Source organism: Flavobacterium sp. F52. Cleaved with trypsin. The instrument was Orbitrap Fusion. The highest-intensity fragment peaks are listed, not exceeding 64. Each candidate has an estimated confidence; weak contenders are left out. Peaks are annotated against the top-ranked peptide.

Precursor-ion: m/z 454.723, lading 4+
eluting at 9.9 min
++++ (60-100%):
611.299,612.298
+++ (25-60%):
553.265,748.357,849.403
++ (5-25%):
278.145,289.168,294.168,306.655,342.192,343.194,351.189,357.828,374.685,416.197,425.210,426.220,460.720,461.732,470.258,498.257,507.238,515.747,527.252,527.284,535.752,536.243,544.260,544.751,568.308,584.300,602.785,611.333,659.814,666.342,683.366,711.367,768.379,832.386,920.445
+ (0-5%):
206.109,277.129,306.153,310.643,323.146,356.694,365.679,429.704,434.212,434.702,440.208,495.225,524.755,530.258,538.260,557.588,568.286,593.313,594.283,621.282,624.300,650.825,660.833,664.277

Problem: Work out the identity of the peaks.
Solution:
278.145  b5^2
289.168  y2
294.168  b2
306.153  y5^2
306.655  b6^2
323.146  HGQ internal
351.189  b3
374.685  y6^2
416.197  y7-H2O^2
425.210  y7^2
426.220  y3
440.208  y13^3
460.720  y8^2
470.258  a4
498.257  b4
515.747  y9-H2O^2
524.755  y9^2
538.260  b5-NH3
544.260  y10-H2O^2
544.751  y10-NH3^2
553.265  y10^2
584.300  a6
594.283  b6-H2O
611.299  y5
612.298  b6
650.825  y13-H2O^2
659.814  y13^2
711.367  b7
748.357  y6
768.379  b8
832.386  y7-NH3
849.403  y7
920.445  y8

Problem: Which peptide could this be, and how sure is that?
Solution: {"RHGFGGVGQATHGQHNR": "99%"}

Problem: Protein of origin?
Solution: Large ribosomal subunit protein uL3 (rplC, A0AAC9D4B3, Flavobacterium anhuiense), residues 123 to 139.

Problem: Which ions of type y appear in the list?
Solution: y2, y3, y5, y6, y7, y8, y9, y10 and y13.

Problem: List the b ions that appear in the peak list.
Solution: b2, b3, b4, b5, b6, b7 and b8.

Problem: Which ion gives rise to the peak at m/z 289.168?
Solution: At m/z 289.168 the ion is y2, which denotes the last 2 residues (NR), charge 1+.